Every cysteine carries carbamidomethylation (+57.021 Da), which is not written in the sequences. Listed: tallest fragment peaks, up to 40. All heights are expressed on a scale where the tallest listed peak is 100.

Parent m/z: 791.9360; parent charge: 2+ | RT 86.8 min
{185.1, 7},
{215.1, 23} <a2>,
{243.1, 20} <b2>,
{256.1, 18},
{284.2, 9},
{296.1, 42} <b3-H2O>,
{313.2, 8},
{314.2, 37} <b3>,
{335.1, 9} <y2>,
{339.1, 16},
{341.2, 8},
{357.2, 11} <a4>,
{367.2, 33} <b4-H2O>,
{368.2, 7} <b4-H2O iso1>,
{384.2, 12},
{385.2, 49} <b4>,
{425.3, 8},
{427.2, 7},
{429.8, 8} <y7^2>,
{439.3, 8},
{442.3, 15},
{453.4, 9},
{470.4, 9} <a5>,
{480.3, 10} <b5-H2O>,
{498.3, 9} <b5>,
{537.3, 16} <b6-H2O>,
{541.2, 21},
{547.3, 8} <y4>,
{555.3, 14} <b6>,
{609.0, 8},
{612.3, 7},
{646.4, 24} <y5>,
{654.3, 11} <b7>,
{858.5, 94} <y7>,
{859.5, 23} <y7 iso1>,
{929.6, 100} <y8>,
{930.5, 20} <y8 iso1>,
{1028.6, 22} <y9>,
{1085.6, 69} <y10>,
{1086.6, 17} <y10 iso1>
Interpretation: EIAALGVAPDVLVCR
Conf.: 0.99
Mods: only the fixed ones; Formula: C69H119N19O21S; Theoretical neutral mass: 1581.8549 Da; Precursor mass error: +1.6 ppm; Backbone bonds with an ion: 10 of 14; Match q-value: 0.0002

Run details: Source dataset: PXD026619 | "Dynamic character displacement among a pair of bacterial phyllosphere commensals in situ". The study covers Rhizobium sp. Leaf68 and Sphingomonas sp. Leaf257. Two leaf commensal bacteria, Sphingomonas Leaf257 and Rhizobium Leaf68, were recovered from Arabidopsis phyllosphere after mono- or co-colonization and their proteomes compared. Growth on agar served as a reference to in planta conditions. The aim was to test whether co-occurrence shifts proteome allocation. Enzymatic digestion was performed using trypsin. How were the spectra acquired? On Orbitrap Fusion, using HCD. Fragments were measured at unit resolution, so match them within 0.5 m/z.